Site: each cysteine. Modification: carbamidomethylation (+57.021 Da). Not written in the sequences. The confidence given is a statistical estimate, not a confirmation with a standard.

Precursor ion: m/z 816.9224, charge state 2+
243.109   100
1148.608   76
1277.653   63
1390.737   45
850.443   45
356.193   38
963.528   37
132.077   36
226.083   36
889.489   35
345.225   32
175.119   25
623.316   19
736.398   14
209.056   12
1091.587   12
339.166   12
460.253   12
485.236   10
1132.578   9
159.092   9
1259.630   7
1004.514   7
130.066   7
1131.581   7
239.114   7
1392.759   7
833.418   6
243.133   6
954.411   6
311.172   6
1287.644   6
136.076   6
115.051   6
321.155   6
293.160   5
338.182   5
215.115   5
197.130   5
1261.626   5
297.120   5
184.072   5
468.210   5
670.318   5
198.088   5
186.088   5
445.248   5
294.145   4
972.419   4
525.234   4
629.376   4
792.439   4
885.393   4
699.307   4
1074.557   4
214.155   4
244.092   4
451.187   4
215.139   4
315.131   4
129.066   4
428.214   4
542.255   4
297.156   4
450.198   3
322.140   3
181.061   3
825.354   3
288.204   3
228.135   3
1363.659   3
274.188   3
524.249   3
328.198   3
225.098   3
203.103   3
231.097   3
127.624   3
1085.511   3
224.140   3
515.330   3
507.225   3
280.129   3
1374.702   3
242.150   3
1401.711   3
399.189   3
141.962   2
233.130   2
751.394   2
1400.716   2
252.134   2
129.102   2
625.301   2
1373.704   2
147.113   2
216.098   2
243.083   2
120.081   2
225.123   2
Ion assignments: imm Y = 136.076; y1 = 175.119; internal-GQ = 186.088; internal-QL-CO = 214.155; a2 = 215.115; internal-LE-CO = 215.139; b2-H2O = 225.098; internal-LE-H2O = 225.123; b2-NH3 = 226.083; internal-IN = 228.135; internal-QL = 242.150; b2 = 243.109; internal-LE = 243.133; y2 = 274.188; internal-EGQ-H2O = 297.120; internal-EGQ = 315.131; a3 = 328.198; b3-H2O = 338.182; b3-NH3 = 339.166; y3 = 345.225; b3 = 356.193; internal-QLEG = 428.214; y4 = 460.253; b4-NH3 = 468.210; b4 = 485.236; b5-H2O = 524.249; b5-NH3 = 525.234; b5 = 542.255; y5 = 623.316; b6 = 670.318; y6 = 736.398; y13-NH3++ = 751.394; y7-NH3 = 833.418; y7 = 850.443; y8 = 963.528; y9-NH3 = 1074.557; y9 = 1091.587; y10-NH3 = 1131.581; y10-NH3 13C = 1132.578; y10 = 1148.608; y11-H2O = 1259.630; y11 = 1277.653; y12-NH3 = 1373.704; y12-NH3 13C = 1374.702; y12 = 1390.737
Best candidate: NQLEGQINLYDAVR, probability 99%
PTMs: none
Monoisotopic mass: 1631.8267 Da
Intensity explained: 71%

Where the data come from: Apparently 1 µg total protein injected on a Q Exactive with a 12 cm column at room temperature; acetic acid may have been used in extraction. Digestion of the proteins employed trypsin. Which fragmentation method? HCD.